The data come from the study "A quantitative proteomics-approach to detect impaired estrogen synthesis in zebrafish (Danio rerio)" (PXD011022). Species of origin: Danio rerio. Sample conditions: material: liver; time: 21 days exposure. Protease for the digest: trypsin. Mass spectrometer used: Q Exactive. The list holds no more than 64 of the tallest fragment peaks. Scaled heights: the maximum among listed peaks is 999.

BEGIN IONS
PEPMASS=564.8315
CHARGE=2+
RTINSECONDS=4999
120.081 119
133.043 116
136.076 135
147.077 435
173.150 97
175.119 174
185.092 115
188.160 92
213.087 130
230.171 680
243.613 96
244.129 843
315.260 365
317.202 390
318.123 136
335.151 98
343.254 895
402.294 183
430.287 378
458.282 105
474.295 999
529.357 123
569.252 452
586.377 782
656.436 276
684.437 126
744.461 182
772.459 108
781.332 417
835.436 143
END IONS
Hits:
  [TMT6plex]-SIVGWIPQ, 99%
PTMs: a TMT 6/10/11-plex tag on the N-terminus
Molecular formula: C51[13C]4H86N11[15N]O13
Theoretical neutral mass: 1127.6542 Da
Mass error: -5.1 ppm
Matched intensity: 45%
Backbone bonds with an ion: 7 of 7
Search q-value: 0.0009
Measured neutral mass: 1127.648 Da
Specificity: one end was not made by the enzyme
Stretches of unproven order: none
Assigned peaks: 147.08 = y1 | 230.17 = intact tag | 244.13 = y2 | 317.20 = b1 | 402.29 = a2 | 430.29 = b2 | 529.36 = b3 | 586.38 = b4 | 744.46 = a5 | 772.46 = b5